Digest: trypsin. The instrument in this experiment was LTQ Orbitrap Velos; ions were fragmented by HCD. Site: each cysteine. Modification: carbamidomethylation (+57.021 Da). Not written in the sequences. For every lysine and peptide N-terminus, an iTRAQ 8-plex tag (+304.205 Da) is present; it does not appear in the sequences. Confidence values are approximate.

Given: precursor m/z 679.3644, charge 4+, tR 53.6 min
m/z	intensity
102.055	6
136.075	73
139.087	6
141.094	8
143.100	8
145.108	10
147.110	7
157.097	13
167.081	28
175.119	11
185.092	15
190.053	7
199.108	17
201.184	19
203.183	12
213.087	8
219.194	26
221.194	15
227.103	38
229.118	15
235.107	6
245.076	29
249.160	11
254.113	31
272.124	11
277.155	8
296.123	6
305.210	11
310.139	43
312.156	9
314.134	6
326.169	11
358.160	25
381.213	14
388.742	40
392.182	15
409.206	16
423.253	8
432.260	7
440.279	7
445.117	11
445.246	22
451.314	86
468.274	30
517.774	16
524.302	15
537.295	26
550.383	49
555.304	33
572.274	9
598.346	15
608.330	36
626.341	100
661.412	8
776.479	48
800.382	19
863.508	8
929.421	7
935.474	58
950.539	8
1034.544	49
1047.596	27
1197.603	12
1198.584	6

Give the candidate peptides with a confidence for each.
YSAPPDVYLDEIPSSPEVK (confidence 0.99)

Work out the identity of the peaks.
626.34 is b3; 451.31 is y1; 136.08 is imm Y; 935.47 is b6; 1034.54 is b7; 550.38 is y2; 776.48 is y4; 310.14 is int(PPD); 388.74 is y4(2+); 227.10 is int(PE); 608.33 is b3-18; 555.30 is b2; 254.11 is int(PSS-18); 468.27 is b1; 245.08 is int(DE); 167.08 is int(PS-18); 1047.60 is y7; 537.30 is b2-18; 358.16 is int(LDE); 199.11 is int(PE-28); 409.21 is int(PPDV); 392.18 is int(YLD); 229.12 is int(LD); 185.09 is int(PS); 524.30 is y7(2+); 598.35 is a3; 157.10 is int(PS-28); 1197.60 is b8; 305.21 is tag ion; 326.17 is int(PEV); 249.16 is int(YL-28); 272.12 is int(PSS); 572.27 is int(PPDVY); 312.16 is int(PDV); 661.41 is y3-18; 863.51 is y5; 423.25 is y5-18(2+); 950.54 is y6; 213.09 is int(PD); 277.16 is int(YL); 432.26 is y5(2+); 440.28 is a1; 296.12 is int(SPE-18); 314.13 is int(SPE); 102.06 is imm E

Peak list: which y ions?
y1, y2, y4, y5, y6 and y7.

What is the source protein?
non-specific serine/threonine protein kinase (Wnk2, A0A0G2KAS8, Rattus norvegicus), residues 1716 to 1734 (shared; other genes: 1).

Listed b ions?
b1, b2, b3, b6, b7 and b8.